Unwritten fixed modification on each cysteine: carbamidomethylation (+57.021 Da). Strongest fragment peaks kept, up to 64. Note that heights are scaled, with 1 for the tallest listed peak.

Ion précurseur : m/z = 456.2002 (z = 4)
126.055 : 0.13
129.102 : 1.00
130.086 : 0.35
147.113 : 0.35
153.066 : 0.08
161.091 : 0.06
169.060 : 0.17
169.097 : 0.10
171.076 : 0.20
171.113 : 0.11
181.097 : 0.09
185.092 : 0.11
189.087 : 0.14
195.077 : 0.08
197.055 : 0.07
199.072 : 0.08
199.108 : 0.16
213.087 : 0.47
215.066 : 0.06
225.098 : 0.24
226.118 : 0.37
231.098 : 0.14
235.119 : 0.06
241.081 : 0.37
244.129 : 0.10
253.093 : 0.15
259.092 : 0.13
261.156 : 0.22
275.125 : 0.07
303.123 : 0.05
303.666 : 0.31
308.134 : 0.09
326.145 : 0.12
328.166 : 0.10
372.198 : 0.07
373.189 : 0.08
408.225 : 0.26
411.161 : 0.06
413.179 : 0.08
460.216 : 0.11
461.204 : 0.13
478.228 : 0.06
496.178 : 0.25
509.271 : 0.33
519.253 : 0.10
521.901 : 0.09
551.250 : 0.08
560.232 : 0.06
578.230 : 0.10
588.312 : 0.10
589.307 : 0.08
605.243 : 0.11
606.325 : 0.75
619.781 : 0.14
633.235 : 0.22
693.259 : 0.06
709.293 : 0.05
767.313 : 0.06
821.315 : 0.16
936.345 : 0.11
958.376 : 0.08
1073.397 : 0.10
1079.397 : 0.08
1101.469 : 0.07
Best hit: [+42.0106]-TDTSHHDQDHPTFNK
Reliability: fairly high
Competing matches: n/a
Modified residues: acetylation on the N-terminus
Elemental formula: C76H108N24O29
Theoretical neutral mass: 1820.7714 Da
Precursor mass error: +0.2 ppm
Matched intensity: 53%
Backbone bonds with an ion: 9 of 14
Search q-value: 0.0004
Protein: Alpha-1-antitrypsin (SERPINA1, P01009)
Position in protein: 35-49
Residues the ladder does not order: T1-D2, T3-H5, D7-D9
Peaks accounted for:
129.102 → y1-18
130.086 → y1-17
147.113 → y1
231.098 → a2
241.081 → b2-18
244.129 → y2-17
259.092 → b2
261.156 → y2
303.666 → y5^2
308.134 → TSH-18 internal
326.145 → TSH internal
372.198 → y6^2
408.225 → y3
460.216 → PTFN internal
496.178 → HDQD internal
509.271 → y4
521.901 → y13^3
551.250 → y9^2
588.312 → y5-18
606.325 → y5
619.781 → y10^2
1079.397 → b9

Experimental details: Sampled organism(s): Homo sapiens. Sample details: material: wound fluid; clinical group: fingertip amputation wound; treatment: silicone finger cap. The digesting enzyme was trypsin. The instrument was Q Exactive HF.